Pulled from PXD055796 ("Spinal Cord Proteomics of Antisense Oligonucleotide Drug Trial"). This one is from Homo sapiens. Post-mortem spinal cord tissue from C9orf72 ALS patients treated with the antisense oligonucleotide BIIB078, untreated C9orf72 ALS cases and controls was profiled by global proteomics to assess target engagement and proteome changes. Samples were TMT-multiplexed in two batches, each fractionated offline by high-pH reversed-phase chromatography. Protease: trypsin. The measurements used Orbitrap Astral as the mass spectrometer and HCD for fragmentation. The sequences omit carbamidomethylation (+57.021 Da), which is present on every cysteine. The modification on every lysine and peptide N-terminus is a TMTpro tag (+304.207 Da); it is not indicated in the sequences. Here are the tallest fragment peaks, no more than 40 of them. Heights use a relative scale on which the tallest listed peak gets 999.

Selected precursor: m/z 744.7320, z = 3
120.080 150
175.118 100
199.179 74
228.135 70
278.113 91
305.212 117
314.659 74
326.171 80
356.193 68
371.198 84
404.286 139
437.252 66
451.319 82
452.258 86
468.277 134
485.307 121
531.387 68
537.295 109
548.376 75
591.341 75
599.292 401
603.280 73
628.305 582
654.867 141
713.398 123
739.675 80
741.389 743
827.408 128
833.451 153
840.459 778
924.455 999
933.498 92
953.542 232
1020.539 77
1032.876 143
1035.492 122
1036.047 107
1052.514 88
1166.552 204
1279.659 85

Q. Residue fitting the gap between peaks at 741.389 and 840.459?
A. The step is 99.070; valine (V) has residue mass 99.068 and matches it.

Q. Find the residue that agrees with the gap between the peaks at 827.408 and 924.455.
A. Here the gap is 97.047, a match for proline (P) with its residue mass of 97.053.

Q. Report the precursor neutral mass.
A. A neutral mass of 2231.174 Da follows from (m/z − 1.00728) × 3.

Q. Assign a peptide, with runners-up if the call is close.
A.
1. YCLVILNQPLDNYFR (confidence 99%)

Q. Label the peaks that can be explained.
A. F immonium 120.080; y1 175.118; int. LN 228.135; int. NY 278.113; tag ion 305.212; int. PLD 326.171; int. LNQ 356.193; b1 468.277; y4 599.292; int. PLDNY 603.280; b2 628.305; a3 713.398; b3 741.389; y6 827.408; b4 840.459; y7 924.455; b5 953.542; y8-NH3 1035.492; y8 1052.514; y9 1166.552

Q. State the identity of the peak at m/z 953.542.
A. m/z 953.542 represents b5, namely the first 5 residues (YCLVI), charge 1+.

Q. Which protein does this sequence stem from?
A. Thiamine pyrophosphokinase 1 (TPK1, Q9H3S4), residues 19 to 33.

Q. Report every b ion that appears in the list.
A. b1, b2, b3, b4 and b5.

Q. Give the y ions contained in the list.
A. y1, y4, y6, y7, y8 and y9.